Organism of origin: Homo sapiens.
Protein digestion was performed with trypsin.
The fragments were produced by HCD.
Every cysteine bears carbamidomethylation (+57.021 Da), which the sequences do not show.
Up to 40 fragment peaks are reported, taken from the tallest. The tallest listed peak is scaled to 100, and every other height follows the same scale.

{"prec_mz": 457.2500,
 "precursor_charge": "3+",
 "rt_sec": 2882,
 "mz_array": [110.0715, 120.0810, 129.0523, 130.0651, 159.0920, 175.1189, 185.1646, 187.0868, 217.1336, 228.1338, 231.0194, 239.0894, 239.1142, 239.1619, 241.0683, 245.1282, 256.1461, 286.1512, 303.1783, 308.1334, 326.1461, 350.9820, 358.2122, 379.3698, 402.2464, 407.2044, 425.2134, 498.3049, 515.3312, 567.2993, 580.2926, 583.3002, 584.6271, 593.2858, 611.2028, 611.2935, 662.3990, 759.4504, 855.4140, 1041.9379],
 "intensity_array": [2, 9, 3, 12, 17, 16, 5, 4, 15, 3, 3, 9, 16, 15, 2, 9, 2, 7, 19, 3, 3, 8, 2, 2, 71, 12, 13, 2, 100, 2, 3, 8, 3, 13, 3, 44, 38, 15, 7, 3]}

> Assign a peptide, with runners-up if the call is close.
THSVWPFLVQR - confident, 99%

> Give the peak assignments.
{"110.0715": "immonium H", "120.0810": "immonium F", "159.0920": "immonium W", "175.1189": "y1", "217.1336": "internal-PF-CO", "228.1338": "internal-VQ", "239.1142": "b2", "245.1282": "internal-PF", "286.1512": "y2-NH3", "303.1783": "y2", "308.1334": "b3-H2O", "326.1461": "b3", "358.2122": "internal-PFL", "402.2464": "y3", "407.2044": "b4-H2O", "425.2134": "b4", "498.3049": "y4-NH3", "515.3312": "y4", "583.3002": "a5", "593.2858": "b5-H2O", "611.2935": "b5", "662.3990": "y5", "759.4504": "y6", "855.4140": "b7"}

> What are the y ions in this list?
y1, y2, y3, y4, y5 and y6.

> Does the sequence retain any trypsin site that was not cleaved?
No.